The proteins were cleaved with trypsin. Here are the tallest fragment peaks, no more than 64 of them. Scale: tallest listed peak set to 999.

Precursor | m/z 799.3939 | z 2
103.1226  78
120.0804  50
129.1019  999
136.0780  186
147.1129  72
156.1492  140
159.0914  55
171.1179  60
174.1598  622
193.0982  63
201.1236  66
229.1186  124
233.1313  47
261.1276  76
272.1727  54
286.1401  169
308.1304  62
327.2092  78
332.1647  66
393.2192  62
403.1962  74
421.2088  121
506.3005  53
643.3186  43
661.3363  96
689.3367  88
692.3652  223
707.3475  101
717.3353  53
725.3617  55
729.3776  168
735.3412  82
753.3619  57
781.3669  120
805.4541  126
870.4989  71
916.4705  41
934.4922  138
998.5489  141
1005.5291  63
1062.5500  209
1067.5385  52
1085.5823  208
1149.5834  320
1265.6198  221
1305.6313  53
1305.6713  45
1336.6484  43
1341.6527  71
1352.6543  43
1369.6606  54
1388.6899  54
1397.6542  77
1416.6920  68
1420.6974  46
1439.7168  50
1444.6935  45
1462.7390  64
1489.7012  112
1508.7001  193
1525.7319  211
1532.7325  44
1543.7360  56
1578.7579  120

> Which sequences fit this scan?
* IDGYSGAELGELM(+15.99)VK, probability 0.99

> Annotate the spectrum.
129.1019 y1-H2O; 136.0780 imm Y; 147.1129 y1; 201.1236 a2; 229.1186 b2; 286.1401 b3; 393.2192 y3; 506.3005 y4; 692.3652 y6; 805.4541 y7; 870.4989 y8-CH4SO; 934.4922 y8; 998.5489 y10-CH4SO; 1005.5291 y9; 1062.5500 y10; 1085.5823 y11-CH4SO; 1149.5834 y11; 1305.6713 y13-CH4SO; 1369.6606 y13; 1420.6974 y14-CH4SO

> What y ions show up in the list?
y1, y3, y4, y6, y7, y8, y9, y10, y11 and y13.

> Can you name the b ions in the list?
b2 and b3.